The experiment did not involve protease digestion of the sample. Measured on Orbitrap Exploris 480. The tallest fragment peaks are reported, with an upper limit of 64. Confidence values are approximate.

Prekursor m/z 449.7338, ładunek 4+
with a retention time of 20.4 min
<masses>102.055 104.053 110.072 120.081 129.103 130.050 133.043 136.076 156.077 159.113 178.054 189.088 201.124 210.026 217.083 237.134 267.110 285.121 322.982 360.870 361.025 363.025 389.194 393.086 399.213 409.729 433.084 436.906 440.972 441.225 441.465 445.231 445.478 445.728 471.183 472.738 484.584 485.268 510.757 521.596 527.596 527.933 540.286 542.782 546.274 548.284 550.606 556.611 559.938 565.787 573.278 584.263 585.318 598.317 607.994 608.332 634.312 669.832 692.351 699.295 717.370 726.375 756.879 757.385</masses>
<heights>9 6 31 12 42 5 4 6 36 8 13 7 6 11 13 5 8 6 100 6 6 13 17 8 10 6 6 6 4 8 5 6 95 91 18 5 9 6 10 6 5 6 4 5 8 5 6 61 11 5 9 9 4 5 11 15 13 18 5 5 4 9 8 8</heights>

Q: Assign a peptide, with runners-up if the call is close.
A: KSEIAHRFKDLGEEH - 99%

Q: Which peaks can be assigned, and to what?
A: 102.055 = imm E; 110.072 = imm H; 120.081 = imm F; 156.077 = y1; 267.110 = y2-H2O; 285.121 = y2; 445.231 = precursor-H2O^4; 445.478 = precursor-NH3^4; 445.728 = precursor-NH3^4 M+1; 471.183 = y4; 484.584 = y12^3; 485.268 = b8^2; 527.596 = y13^3; 527.933 = y13^3 M+1; 556.611 = y14^3; 565.787 = y9^2; 584.263 = y5; 598.317 = b10-NH3^2; 634.312 = y10^2; 669.832 = y11^2; 699.295 = y6; 717.370 = y12-H2O^2; 726.375 = y12^2

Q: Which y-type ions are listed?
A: y1, y2, y4, y5, y6, y9, y10, y11, y12, y13 and y14.

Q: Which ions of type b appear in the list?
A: b8.

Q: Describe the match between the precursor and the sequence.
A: Theoretical m/z = 449.7326, thus error = +2.7 ppm.